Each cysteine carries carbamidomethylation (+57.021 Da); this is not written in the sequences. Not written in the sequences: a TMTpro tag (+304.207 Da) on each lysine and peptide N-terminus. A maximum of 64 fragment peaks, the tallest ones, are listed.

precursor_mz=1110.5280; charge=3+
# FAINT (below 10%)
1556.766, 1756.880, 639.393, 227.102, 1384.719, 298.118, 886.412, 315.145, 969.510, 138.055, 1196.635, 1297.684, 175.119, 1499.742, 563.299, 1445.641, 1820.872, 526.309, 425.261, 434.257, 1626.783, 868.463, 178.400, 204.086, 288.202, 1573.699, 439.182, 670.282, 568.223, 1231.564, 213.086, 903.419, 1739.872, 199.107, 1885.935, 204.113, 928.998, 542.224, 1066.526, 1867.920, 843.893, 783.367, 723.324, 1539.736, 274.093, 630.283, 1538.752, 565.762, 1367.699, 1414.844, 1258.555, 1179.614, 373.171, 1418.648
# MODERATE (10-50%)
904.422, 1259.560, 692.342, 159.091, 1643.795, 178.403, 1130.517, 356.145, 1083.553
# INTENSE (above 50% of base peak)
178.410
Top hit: EEEPDPEEWQLSGDSTLNTNDLTHLR [99%]
Modified residues: only the fixed ones
Chemical formula: C135[13C]7H218N36[15N]2O54
Calculated monoisotopic mass: 3328.5656 Da
Explained intensity: 65%
Bond coverage: 22 of 25
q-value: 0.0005
Taxon: Homo sapiens
Neutral mass: 3328.562 Da
Stretches of unproven order: P4-D5, P6-E7, N20-D21
Peak assignments:
* 159.091 = immonium W
* 175.119 = y1
* 199.107 = int. EP-CO
* 213.086 = int. PD
* 227.102 = int. EP
* 288.202 = y2
* 315.145 = int. WQ
* 356.145 = int. EEP
* 373.171 = int. LSGD
* 425.261 = y3
* 434.257 = b1
* 439.182 = int. EPDP
* 526.309 = y4
* 542.224 = int. PEEW
* 563.299 = b2
* 568.223 = int. PDPEE
* 639.393 = y5
* 670.282 = int. PEEWQ
* 692.342 = b3
* 783.367 = int. PEEWQL
* 868.463 = y7
* 886.412 = b5-H2O
* 904.422 = b5
* 969.510 = y8
* 1066.526 = y9-NH3
* 1083.553 = y9
* 1130.517 = b7
* 1179.614 = y10-NH3
* 1196.635 = y10
* 1231.564 = a8
* 1259.560 = b8
* 1297.684 = y11
* 1367.699 = y12-NH3
* 1384.719 = y12
* 1445.641 = b9
* 1499.742 = y13
* 1538.752 = y14-H2O
* 1539.736 = y14-NH3
* 1556.766 = y14
* 1573.699 = b10
* 1626.783 = y15-NH3
* 1643.795 = y15
* 1756.880 = y16
* 1867.920 = y17-NH3

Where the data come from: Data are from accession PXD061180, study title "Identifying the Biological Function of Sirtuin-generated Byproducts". The origin of the sample is Homo sapiens. Recorded for this sample: strain: HCT116; material: cell lysate; extract: soluble fraction after 48-58 °C heat gradient; multiplexed treatments: water control, O-acetyl-ADP-ribose, ADP-ribose, nicotinamide, NAD, AMP (1 mM each). Digestion protease: trypsin. The peptide ions were fragmented by HCD; the mass spectrometer was Orbitrap Fusion Lumos.